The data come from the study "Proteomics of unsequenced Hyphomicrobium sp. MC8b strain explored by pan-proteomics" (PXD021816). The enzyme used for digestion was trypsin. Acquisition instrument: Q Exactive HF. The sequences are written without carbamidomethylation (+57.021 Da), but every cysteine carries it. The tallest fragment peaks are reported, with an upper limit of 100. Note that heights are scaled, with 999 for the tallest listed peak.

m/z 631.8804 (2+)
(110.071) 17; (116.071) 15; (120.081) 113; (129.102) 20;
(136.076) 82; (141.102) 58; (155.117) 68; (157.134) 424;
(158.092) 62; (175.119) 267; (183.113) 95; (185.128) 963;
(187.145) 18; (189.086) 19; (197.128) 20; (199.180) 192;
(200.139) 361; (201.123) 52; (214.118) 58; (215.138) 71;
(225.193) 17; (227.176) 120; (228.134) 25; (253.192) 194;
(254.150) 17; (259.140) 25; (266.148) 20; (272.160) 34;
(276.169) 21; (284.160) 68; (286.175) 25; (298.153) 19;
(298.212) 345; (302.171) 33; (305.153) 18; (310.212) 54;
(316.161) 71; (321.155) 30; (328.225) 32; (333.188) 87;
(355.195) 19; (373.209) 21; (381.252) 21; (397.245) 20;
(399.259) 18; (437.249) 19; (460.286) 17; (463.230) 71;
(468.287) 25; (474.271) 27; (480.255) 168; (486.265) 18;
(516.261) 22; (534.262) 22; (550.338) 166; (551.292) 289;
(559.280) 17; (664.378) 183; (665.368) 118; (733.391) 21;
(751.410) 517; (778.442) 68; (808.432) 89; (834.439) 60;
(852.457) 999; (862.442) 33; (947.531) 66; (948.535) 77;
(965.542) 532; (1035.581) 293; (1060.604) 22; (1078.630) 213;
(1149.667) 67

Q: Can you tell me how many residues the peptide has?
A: A total of 12 residues.

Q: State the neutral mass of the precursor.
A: Multiplying (m/z − 1.00728) by 2 gives a neutral mass of 1261.746 Da.

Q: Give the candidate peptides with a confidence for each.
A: LALLTSLAFGTR
Match confidence: secure, 99%

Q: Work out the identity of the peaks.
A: {"y_1": 175.12, "y_2": 276.17, "y_3": 333.19, "y_4": 480.26, "y_5": 551.29, "y_6": 664.38, "y_7": 751.41, "y_8": 852.46, "y_9": 965.54, "y_10": 1078.63, "y_11": 1149.67, "b_2": 185.13, "b_3": 298.21, "y_1-NH3": 158.09, "y_2-NH3": 259.14, "y_3-NH3": 316.16, "y_4-NH3": 463.23, "y_5-NH3": 534.26, "y_8-H2O": 834.44, "y_9-H2O": 947.53, "y_9-H2O(2+)": 474.27, "a_2": 157.13, "int SL-H2O": 183.11, "int LT-CO": 187.15, "int TS": 189.09, "int LT-H2O": 197.13, "int LL-CO": 199.18, "int SL": 201.12, "int LT": 215.14, "int LL": 227.18, "int SLA-H2O": 254.15, "int SLA": 272.16, "int LTS-H2O": 284.16, "int LTS": 302.17, "int LLT-H2O": 310.21, "int LLT": 328.23, "int TSLA": 373.21, "int ALLT": 399.26, "imm F": 120.08, "y_9-H2O isotope": 948.54}